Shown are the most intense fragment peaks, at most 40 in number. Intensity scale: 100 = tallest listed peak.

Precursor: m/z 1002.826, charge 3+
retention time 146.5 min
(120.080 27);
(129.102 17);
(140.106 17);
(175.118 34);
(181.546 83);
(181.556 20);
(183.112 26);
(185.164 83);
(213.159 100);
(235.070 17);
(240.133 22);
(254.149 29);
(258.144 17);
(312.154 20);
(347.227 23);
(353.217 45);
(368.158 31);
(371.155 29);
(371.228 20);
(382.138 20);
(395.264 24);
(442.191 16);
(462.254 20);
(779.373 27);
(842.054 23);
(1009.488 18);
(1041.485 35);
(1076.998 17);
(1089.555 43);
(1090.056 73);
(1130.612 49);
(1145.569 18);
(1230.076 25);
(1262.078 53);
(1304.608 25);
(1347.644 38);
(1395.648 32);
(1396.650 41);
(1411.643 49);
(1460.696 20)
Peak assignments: y3 +SLK = 347.23 | y10 = 1304.61 | y12 +GV = 1460.70 | y17++ = 1041.49 | y18++ +A = 1077.00 | y22++ = 1262.08 | b2 +VI = 213.16 | y1-H2O = 129.10 | y17-CH4SO++ = 1009.49 | y22-CH4SO++ = 1230.08 | b4-H2O = 395.26 | a2 = 185.16 | PSAD internal = 371.16 | PSADA internal = 442.19 | Imm-F = 120.08
Leading candidate: VIISAPSADAPMFVM(ox)GVNHEK(cam)YDNSLK [20%]; alternatively VIISAPSADAPM(ox)FVMGVNHEK(cam)YDNSLK [10%]; alternatively something else [70%]
Precursor neutral mass: 3005.456 Da

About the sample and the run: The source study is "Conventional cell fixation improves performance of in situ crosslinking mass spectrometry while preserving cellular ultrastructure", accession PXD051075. Species in the dataset: Escherichia coli and Homo sapiens. Enzyme: trypsin. Instrument used: Orbitrap Eclipse. Fragmentation used: HCD.